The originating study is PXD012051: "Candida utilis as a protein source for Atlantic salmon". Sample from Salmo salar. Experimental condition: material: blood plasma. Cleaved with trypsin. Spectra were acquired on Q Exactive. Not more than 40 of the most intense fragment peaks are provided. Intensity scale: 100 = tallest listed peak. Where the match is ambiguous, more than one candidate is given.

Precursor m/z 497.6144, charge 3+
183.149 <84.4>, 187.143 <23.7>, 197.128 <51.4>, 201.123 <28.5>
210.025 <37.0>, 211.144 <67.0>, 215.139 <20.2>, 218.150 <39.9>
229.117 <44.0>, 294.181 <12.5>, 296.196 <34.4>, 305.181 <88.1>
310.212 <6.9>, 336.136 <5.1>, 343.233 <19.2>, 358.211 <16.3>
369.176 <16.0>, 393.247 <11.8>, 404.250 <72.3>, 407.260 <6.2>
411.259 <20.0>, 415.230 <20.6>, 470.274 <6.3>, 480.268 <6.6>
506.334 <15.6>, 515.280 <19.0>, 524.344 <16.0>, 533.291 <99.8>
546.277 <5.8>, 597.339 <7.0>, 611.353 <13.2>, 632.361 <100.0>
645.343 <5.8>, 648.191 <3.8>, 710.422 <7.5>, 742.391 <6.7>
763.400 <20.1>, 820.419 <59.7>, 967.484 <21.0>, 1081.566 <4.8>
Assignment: LTVPLFGMVEVSAK
Probability correct: 99%
Close rivals: n/a
Mods: none; Mass error: -0.0 ppm; Intensity explained: 88%; Bonds covered: 10 of 13; Species: Salmo salar; Measured neutral mass: 1489.821 Da
Ions assigned: 183.149 [int PL-CO] | 187.143 [a2] | 197.128 [b2-H2O] | 201.123 [y2-NH3] | 211.144 [int PL] | 215.139 [b2] | 218.150 [y2] | 229.117 [int VE] | 296.196 [b3-H2O] | 305.181 [y3] | 310.212 [int VPL] | 336.136 [int FGM] | 358.211 [int PLF] | 393.247 [b4-H2O] | 404.250 [y4] | 411.259 [b4] | 415.230 [int PLFG] | 506.334 [b5-H2O] | 515.280 [y5-H2O] | 524.344 [b5] | 533.291 [y5] | 546.277 [int PLFGM] | 632.361 [y6] | 645.343 [int PLFGMV] | 710.422 [b7-H2O] | 763.400 [y7] | 820.419 [y8] | 967.484 [y9]